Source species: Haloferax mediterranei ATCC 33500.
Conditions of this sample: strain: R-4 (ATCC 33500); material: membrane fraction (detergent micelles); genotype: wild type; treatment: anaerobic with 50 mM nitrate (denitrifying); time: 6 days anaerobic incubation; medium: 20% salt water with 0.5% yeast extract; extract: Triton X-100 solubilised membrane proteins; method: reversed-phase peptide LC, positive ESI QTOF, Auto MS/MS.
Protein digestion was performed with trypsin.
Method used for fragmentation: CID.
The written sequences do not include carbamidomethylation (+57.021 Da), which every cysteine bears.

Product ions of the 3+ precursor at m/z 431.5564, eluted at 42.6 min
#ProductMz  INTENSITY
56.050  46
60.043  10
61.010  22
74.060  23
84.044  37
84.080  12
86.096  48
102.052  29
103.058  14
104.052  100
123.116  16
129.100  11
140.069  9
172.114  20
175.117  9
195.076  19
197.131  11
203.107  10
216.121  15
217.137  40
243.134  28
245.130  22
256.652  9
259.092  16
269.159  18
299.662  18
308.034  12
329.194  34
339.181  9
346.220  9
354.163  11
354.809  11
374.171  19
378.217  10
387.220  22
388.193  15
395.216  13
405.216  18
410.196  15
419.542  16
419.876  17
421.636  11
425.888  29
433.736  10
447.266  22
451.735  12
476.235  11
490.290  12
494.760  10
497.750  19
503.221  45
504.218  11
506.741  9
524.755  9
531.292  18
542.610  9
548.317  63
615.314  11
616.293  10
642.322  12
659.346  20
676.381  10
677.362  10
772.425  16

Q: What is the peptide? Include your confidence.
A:
1. MLEEIETTK[Carbamyl]R, probability 90%

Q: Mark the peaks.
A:
m/z 104.052: immonium M
m/z 548.317: y4
m/z 86.096: immonium L/I
m/z 503.221: b4
m/z 217.137: a2
m/z 84.044: immonium E-H2O
m/z 329.194: y2-NH3
m/z 425.888: precursor-NH3+++
m/z 243.134: int LE
m/z 74.060: immonium T
m/z 245.130: b2
m/z 447.266: y3
m/z 659.346: y5-H2O
m/z 374.171: b3
m/z 531.292: y4-NH3
m/z 259.092: int EE
m/z 772.425: y6-H2O
m/z 451.735: y7-NH3++
m/z 677.362: y5
m/z 616.293: b5
m/z 346.220: y2
m/z 339.181: y5++
m/z 175.117: y1

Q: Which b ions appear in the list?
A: b2, b3, b4 and b5.

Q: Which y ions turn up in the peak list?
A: y1, y2, y3, y4 and y5.